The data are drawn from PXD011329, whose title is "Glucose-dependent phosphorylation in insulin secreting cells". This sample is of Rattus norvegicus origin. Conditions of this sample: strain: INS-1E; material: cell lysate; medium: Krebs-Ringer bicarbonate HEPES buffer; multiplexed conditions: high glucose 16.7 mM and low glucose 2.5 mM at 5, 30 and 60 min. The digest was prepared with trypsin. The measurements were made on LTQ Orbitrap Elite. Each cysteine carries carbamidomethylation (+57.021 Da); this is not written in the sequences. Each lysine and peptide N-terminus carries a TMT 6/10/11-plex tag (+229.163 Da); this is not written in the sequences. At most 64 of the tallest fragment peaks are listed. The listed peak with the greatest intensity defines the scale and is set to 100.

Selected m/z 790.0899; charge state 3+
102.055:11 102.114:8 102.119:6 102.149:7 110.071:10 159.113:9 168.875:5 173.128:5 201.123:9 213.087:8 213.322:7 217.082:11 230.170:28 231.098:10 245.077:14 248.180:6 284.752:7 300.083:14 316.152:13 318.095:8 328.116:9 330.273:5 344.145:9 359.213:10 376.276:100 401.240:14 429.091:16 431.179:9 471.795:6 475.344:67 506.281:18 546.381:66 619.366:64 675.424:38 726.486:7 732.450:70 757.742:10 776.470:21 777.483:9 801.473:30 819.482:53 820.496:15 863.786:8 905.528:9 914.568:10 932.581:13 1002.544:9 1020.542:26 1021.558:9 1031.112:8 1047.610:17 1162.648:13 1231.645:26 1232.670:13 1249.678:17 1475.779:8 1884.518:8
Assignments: y1 +K (376.276), y2 +V (475.344), y3 +A (546.381), y4 +E (675.424), y5 +T (776.470), y7 +DE (1020.542), b1 +E (359.213), b2 +F (506.281), b3 +L (619.366), b4 +L (732.450), b5 +S (819.482), b5-H2O (801.473), b9-H2O (1231.645), int LS-CO (173.128), int LS (201.123), int ET-H2O (213.087), int DE-CO (217.082), int ET (231.098), int DE (245.077), int DDS-H2O (300.083), int SLD (316.152), int DDS (318.095), int LDD (344.145), int SLDD (431.179), immonium E (102.055), cleaved tag (230.170)
Match: EFLLSLDDSVDETEAVK - confident
PTMs: only the fixed ones | Monoisotopic mass: 2367.2463 Da | Precursor error: +0.7 ppm | Intensity explained: 71% | Bonds covered: 11 of 16 | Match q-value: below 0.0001 | Observed mass: 2367.248 Da | Order taken from the database: L6-V10, D11-E12